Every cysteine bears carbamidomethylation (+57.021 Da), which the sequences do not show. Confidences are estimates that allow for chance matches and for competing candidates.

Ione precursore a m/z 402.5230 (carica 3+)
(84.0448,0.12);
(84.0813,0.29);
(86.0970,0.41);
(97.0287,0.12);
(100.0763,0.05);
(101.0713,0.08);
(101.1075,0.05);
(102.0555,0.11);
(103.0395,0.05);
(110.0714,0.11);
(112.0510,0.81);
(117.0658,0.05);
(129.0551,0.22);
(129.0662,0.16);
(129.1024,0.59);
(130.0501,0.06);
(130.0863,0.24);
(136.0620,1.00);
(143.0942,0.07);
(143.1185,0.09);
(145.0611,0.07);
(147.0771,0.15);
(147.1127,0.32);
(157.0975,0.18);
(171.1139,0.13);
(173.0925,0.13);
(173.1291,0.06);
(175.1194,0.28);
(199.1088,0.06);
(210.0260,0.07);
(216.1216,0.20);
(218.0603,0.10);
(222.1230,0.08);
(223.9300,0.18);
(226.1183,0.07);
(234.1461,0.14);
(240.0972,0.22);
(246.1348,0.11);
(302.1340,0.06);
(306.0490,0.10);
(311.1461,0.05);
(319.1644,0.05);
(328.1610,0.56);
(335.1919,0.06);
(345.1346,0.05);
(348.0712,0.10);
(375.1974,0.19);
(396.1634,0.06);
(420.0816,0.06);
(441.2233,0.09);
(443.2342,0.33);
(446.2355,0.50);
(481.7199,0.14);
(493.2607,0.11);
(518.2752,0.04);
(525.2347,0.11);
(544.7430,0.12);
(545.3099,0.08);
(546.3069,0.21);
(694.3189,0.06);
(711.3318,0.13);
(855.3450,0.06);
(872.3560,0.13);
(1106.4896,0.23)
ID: VGSGGHW[+31.9898]SATSK (high)
Modifications: dioxidation on W7
Calculated monoisotopic mass: 1204.5473 Da
Error: -0.1 ppm
Bonds covered: 8 of 11
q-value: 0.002
Source protein: Phosphatidylethanolamine N-methyltransferase (CHO2, P05374)
Taxon: Saccharomyces cerevisiae
What each peak is:
(84.0448,0.12) = unknown;
(84.0813,0.29) = imm K-NH3;
(86.0970,0.41) = unknown;
(97.0287,0.12) = unknown;
(100.0763,0.05) = unknown;
(101.0713,0.08) = unknown;
(101.1075,0.05) = imm K;
(102.0555,0.11) = unknown;
(103.0395,0.05) = unknown;
(110.0714,0.11) = imm H;
(112.0510,0.81) = unknown;
(117.0658,0.05) = unknown;
(129.0551,0.22) = unknown;
(129.0662,0.16) = unknown;
(129.1024,0.59) = a2+;
(130.0501,0.06) = unknown;
(130.0863,0.24) = y1-NH3+;
(136.0620,1.00) = unknown;
(143.0942,0.07) = unknown;
(143.1185,0.09) = unknown;
(145.0611,0.07) = unknown;
(147.0771,0.15) = unknown;
(147.1127,0.32) = y1+;
(157.0975,0.18) = b2+;
(171.1139,0.13) = unknown;
(173.0925,0.13) = unknown;
(173.1291,0.06) = unknown;
(175.1194,0.28) = unknown;
(199.1088,0.06) = unknown;
(210.0260,0.07) = unknown;
(216.1216,0.20) = unknown;
(218.0603,0.10) = unknown;
(222.1230,0.08) = unknown;
(223.9300,0.18) = unknown;
(226.1183,0.07) = b3-H2O+;
(234.1461,0.14) = y2+;
(240.0972,0.22) = unknown;
(246.1348,0.11) = unknown;
(302.1340,0.06) = unknown;
(306.0490,0.10) = unknown;
(311.1461,0.05) = unknown;
(319.1644,0.05) = unknown;
(328.1610,0.56) = unknown;
(335.1919,0.06) = y3+;
(345.1346,0.05) = unknown;
(348.0712,0.10) = unknown;
(375.1974,0.19) = unknown;
(396.1634,0.06) = unknown;
(420.0816,0.06) = unknown;
(441.2233,0.09) = unknown;
(443.2342,0.33) = unknown;
(446.2355,0.50) = unknown;
(481.7199,0.14) = y9++;
(493.2607,0.11) = y5+;
(518.2752,0.04) = unknown;
(525.2347,0.11) = y10++;
(544.7430,0.12) = y11-H2O++;
(545.3099,0.08) = unknown;
(546.3069,0.21) = unknown;
(694.3189,0.06) = unknown;
(711.3318,0.13) = y6+;
(855.3450,0.06) = unknown;
(872.3560,0.13) = unknown;
(1106.4896,0.23) = y11+

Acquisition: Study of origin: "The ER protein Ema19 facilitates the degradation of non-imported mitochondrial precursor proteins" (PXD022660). The study covers Chlamydomonas reinhardtii and Saccharomyces cerevisiae. Proteolysis was carried out with trypsin. Data were collected on Q Exactive HF. Where isotope peaks gave a fragment's charge, it was converted to its singly charged m/z.